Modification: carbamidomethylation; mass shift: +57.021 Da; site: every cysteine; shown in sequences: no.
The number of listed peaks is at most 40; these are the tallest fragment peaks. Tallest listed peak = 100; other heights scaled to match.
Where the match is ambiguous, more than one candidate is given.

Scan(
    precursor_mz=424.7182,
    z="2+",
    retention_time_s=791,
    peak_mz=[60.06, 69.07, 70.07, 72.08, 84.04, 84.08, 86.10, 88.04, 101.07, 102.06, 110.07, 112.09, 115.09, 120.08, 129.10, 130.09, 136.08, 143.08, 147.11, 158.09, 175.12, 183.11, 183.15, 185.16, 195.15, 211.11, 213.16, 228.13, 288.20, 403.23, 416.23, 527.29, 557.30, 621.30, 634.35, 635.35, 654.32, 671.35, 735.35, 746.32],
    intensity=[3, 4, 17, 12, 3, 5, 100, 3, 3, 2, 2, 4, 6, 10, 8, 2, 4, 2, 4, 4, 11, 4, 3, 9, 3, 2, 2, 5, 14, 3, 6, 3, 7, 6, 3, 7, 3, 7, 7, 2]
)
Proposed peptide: INAM[+15.9949]DLR (99%)
Mods: oxidation on M4; Elemental formula: C34H61N11O12S; Monoisotopic mass: 847.4222 Da; Precursor mass error: -0.4 ppm; Explained intensity: 57%; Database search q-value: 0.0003; Source protein: Uncharacterized protein (MXAN_5628, Q1D0Q6); Species: Myxococcus xanthus
Fragment annotation: 86.10 immonium L/I | 88.04 immonium D | 112.09 immonium R-NH3 | 158.09 y1-NH3 | 175.12 y1 | 211.11 b2-NH3 | 228.13 b2 | 288.20 y2 | 403.23 y3 | 557.30 y5-CH4SO | 621.30 y5 | 671.35 y6-CH4SO | 735.35 y6

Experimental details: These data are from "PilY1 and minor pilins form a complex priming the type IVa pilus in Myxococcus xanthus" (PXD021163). Source species: Myxococcus xanthus DK 1622. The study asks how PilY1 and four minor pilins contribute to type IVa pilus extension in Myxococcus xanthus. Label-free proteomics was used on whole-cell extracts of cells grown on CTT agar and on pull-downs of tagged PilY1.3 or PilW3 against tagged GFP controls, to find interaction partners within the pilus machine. Sample details: strain: DK1622 derivative. The peptides come from proteins digested with trypsin. These spectra were measured on Q Exactive.